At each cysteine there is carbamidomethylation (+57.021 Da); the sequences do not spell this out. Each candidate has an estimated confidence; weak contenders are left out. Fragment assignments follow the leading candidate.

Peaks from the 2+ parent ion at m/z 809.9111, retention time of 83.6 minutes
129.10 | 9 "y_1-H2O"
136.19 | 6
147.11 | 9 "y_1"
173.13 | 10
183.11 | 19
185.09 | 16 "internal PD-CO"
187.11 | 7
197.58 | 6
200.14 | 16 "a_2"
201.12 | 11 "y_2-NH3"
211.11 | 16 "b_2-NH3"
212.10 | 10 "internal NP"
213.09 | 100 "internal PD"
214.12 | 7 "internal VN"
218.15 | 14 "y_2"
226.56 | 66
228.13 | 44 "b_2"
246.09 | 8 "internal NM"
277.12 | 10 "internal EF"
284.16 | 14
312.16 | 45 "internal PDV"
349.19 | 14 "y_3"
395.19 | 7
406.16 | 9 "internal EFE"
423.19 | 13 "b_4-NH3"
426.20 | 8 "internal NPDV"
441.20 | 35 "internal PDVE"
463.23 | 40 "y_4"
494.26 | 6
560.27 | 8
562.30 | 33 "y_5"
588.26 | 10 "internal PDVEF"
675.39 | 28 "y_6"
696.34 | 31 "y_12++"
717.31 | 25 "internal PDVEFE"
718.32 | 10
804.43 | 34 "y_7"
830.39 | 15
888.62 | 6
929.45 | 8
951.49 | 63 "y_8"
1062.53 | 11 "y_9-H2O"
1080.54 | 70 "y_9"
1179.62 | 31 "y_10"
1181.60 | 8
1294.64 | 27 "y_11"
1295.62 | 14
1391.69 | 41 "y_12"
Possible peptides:
  INPDVEFEIVNMAK	0.99
Modifications: none; Formula: C72H115N17O23S; Calculated mass: 1617.8072 Da; Mass error: +0.2 ppm; Share of listed intensity explained: 80%; Organism: Fervidobacterium pennivorans; Neutral mass: 1617.808 Da

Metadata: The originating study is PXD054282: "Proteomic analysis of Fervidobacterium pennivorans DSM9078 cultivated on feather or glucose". Sample: Fervidobacterium pennivorans DSM 9078. Sample details: strain: DSM 9078; genome: CP003260. Protein digestion was performed with trypsin. Instrument of acquisition: Orbitrap Exploris 480.